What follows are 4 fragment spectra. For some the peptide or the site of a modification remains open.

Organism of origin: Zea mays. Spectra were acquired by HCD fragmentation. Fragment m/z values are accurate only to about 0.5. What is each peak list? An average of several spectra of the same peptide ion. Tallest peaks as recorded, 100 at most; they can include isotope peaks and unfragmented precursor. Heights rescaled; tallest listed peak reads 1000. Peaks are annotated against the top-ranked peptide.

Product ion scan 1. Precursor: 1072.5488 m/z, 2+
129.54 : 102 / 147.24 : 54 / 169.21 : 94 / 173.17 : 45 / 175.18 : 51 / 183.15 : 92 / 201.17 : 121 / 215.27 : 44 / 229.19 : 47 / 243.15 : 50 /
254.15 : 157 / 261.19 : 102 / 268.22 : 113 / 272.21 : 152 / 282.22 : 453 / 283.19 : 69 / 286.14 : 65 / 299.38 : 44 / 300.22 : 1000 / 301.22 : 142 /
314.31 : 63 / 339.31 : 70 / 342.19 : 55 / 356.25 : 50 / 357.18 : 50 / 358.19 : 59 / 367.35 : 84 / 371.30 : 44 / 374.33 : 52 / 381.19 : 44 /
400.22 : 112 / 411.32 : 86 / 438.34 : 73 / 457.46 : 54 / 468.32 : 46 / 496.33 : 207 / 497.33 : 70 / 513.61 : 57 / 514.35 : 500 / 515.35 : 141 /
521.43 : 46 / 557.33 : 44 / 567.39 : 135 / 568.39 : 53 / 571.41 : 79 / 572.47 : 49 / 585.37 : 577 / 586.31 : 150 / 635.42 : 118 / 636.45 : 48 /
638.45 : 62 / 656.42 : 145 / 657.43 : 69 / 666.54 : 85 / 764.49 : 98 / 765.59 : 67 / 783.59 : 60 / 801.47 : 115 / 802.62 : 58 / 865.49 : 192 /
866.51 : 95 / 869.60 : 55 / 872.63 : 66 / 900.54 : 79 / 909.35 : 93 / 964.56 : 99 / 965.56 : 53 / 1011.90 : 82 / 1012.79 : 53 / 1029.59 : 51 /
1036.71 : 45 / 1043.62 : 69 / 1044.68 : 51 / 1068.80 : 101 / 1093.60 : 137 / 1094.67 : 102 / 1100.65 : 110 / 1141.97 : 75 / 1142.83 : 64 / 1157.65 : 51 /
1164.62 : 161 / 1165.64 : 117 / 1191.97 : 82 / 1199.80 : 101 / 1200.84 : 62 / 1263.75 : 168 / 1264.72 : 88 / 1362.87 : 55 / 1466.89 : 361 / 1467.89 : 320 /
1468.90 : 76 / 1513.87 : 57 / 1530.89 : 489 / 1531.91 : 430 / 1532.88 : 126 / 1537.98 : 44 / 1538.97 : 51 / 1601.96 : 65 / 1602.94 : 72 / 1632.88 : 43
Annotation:
y1	147.24
y3	261.19
y4	374.33
y5	521.43
y6	635.42
y8	865.49
y9	964.56
y10	1093.60
y11	1164.62
y12	1263.75
y15	1530.89
y16	1601.96
y16²⁺	801.47
y3-H2O	243.15
y4-H2O	356.25
y15-NH3	1513.87
b4-H2O	339.31
y7 or b9-H2O	764.49
y6 13C	636.45
y8 13C	866.51
y9 13C	965.56
y10 13C	1094.67
y11 13C	1165.64
y12 13C	1264.72
y15 13C	1531.91
y16 13C	1602.94
Peptide matches:
* GTVVDAAPAVVAEVTENM[Oxidation]LGGK (high)

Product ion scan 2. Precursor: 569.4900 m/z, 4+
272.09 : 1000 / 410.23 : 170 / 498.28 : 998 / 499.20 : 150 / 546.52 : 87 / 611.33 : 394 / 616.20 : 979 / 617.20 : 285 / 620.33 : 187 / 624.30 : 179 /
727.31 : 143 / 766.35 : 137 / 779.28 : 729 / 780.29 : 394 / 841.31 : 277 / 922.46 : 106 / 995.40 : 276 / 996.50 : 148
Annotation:
y2	272.09
y7	841.31
y9	995.40
y9²⁺	498.28
y11²⁺	620.33
b6	616.20
b7	779.28
y11-H2O²⁺	611.33
b15-H2O²⁺	766.35
b6 13C	617.20
b7 13C	780.29
y9 13C	996.50
Peptide matches:
* KGGDEEYAADEDGPDTTDHPR (high)

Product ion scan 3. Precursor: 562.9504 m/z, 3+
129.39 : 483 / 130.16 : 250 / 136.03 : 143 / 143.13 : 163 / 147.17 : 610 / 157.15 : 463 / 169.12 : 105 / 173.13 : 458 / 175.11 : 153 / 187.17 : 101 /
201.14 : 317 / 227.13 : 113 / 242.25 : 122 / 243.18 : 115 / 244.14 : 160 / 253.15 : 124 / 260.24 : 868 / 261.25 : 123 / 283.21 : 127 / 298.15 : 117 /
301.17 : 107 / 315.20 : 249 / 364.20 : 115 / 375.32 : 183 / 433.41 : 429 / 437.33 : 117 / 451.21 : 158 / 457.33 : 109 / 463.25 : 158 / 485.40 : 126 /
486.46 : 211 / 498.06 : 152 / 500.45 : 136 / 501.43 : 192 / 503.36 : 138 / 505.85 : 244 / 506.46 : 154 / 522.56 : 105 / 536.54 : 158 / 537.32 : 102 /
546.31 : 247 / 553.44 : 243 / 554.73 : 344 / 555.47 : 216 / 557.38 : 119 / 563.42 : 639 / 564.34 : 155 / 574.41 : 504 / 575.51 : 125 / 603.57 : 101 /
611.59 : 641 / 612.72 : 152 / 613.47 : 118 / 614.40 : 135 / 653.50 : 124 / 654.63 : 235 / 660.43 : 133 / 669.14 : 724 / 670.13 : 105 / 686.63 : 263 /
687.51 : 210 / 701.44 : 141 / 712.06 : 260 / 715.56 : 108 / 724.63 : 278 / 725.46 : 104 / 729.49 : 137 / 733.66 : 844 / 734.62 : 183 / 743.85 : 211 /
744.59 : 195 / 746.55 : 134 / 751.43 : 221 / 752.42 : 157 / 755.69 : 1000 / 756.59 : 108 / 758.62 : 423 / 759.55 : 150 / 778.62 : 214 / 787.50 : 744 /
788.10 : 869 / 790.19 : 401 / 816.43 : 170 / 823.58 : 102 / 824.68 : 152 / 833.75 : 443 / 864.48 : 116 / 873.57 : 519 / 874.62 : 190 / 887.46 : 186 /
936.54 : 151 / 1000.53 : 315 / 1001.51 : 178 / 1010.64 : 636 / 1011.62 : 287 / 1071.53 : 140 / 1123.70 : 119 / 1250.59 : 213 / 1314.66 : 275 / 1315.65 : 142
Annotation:
y1	147.17
y2	260.24
y3	375.32
y4	503.36
y5	574.41
y6	687.51
y7	758.62
y8	873.57
y8²⁺	437.33
y9	1010.64
y9²⁺	505.85
y10	1123.70
y12²⁺	686.63
y13²⁺	743.85
y14²⁺	787.50
b2	201.14
b4	463.25
b9	1000.53
y2-H2O	242.25
y4-H2O	485.40
b5-H2O	546.31
a2	173.13
y5 13C	575.51
y7 13C	759.55
y8 13C	874.62
b9 13C	1001.51
y9 13C	1011.62
Peptide matches:
* ISDM[Oxidation]TLHDAIAQDIK (very high)

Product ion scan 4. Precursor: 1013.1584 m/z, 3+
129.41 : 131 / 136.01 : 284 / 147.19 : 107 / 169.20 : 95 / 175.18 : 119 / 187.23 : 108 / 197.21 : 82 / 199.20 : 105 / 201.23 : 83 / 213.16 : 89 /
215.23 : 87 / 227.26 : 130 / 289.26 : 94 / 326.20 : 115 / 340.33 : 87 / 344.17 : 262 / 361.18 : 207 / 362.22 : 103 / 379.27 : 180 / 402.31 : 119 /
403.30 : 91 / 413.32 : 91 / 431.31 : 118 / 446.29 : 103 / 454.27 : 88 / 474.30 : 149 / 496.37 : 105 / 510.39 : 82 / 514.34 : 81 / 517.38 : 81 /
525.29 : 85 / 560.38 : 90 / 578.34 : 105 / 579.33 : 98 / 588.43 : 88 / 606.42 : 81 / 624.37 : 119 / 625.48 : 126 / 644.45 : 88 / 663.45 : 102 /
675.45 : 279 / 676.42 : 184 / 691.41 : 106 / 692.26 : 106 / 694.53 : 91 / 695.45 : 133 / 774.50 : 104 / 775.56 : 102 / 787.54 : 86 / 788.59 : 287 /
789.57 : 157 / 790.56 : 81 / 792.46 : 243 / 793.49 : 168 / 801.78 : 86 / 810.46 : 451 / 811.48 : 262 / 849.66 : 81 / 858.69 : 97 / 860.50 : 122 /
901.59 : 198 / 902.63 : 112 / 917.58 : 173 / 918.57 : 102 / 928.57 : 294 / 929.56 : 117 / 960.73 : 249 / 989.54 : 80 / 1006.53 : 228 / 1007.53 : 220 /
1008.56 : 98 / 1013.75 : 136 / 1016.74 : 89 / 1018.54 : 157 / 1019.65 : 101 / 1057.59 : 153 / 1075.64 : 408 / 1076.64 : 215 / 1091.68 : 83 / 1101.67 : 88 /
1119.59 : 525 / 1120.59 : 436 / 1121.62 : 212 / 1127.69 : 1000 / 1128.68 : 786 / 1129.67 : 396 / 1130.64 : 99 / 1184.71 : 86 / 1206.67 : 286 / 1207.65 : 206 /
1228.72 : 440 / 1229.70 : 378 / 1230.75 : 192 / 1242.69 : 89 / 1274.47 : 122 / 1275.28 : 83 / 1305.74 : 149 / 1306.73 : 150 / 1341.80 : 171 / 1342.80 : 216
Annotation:
y1	175.18
y3	403.30
y4	517.38
y5	588.43
y6	675.45
y8	901.59
y10	1127.69
y11	1228.72
y12	1341.80
y18²⁺	1016.74
b5	525.29
b6	624.37
b7	695.45
b8	810.46
b9²⁺	454.27
b10	1006.53
b11	1119.59
b11²⁺	560.38
b10-NH3	989.54
y7 or y14²⁺	788.59
b8 13C	811.48
y8 13C	902.63
b11 13C	1120.59
y10 13C	1128.68
y11 13C	1229.70
Peptide matches:
* GQDHSVADPVLPMDSM[Oxidation]ITPEILSANVER (low)
* GQDHSVADPVLPM[Oxidation]DSMITPEILSANVER (very low)